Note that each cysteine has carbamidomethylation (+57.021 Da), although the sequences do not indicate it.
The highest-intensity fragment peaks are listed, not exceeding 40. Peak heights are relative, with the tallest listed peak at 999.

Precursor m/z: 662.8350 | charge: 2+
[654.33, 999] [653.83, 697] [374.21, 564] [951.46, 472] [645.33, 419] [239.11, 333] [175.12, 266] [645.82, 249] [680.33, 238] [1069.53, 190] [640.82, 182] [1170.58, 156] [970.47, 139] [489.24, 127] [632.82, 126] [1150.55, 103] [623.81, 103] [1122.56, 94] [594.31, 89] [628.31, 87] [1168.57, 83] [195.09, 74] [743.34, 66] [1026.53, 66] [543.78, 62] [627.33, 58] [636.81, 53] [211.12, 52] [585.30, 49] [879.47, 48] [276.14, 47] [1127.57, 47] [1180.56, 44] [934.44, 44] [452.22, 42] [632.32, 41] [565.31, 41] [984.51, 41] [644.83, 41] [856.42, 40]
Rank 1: HTVNIDRDQAR
Match probability: 0.99
PTMs: none
Calculated mass: 1323.6644 Da
Intensity explained: 75%
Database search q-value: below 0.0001
Source protein: DNA topoisomerase 1 (topA, A5FIU3)
Taxon: Flavobacterium johnsoniae
Measured neutral mass: 1323.655 Da
Ions assigned: 175.12 y1+, 211.12 a2+, 239.11 b2+, 374.21 y3+, 452.22 b4+, 489.24 y4+, 543.78 y9++, 565.31 b5+, 585.30 y10-H2O++, 594.31 y10++, 627.33 y5-H2O+, 628.31 y5-NH3+, 653.83 precursor-H2O++, 654.33 precursor-NH3++, 680.33 b6+, 743.34 y6-NH3+, 856.42 y7-NH3+, 934.44 b8-NH3+, 951.46 b8+, 970.47 y8-NH3+, 1069.53 y9-NH3+, 1122.56 a10+, 1150.55 b10+, 1170.58 y10-NH3+

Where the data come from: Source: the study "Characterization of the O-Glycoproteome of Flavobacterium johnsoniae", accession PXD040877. In terms of species, the sample is from Flavobacterium johnsoniae UW101. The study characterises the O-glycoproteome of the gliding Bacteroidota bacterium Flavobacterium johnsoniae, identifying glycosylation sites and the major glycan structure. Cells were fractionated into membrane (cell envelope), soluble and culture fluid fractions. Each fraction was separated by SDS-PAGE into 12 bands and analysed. Sample details: strain: UW101; material: soluble fraction; extract: SDS-PAGE gel bands, trypsin digest. The protease used was trypsin. Measured on Orbitrap Fusion Lumos.